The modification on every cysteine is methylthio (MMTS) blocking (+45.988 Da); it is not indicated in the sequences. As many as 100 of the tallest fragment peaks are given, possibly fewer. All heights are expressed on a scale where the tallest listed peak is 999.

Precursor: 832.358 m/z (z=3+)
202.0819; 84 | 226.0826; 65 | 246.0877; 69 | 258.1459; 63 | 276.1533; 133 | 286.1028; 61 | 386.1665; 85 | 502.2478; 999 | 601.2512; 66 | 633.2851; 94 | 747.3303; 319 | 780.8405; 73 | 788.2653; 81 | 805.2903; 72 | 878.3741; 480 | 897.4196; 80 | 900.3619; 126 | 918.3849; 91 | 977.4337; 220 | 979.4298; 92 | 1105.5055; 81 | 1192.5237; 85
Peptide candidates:
  SSENSNADLPSNSSQVMNMPEEK (0.90)
Formula: C98H159N29O43S2
Matched intensity: 93%
Backbone bonds with an ion: 10 of 22
Neutral mass: 2494.052 Da
Residues whose order the peaks leave open: S1-D8, P10-S13, P20-E21, E22-K23
Peak identities:
y2 +EK: 276.15
y4 +PE: 502.25
y5 +M: 633.29
y6 +N: 747.33
y7 +M: 878.37
y8 +V: 977.43
y9 +Q: 1105.51
y10 +S: 1192.52
b8: 805.29
b9 +L: 918.38
y2-H2O: 258.15
y14-NH3²⁺: 780.84
b3-H2O: 286.10
b8-NH3: 788.27
b9-H2O: 900.36
NS internal: 202.08
MN internal: 246.09
PSNS internal: 386.17
PSNSSQ internal: 601.25

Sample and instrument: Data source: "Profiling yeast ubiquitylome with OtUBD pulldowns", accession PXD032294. The sample under study is from Saccharomyces cerevisiae. Enzyme: trypsin. The spectra were recorded on Q Exactive.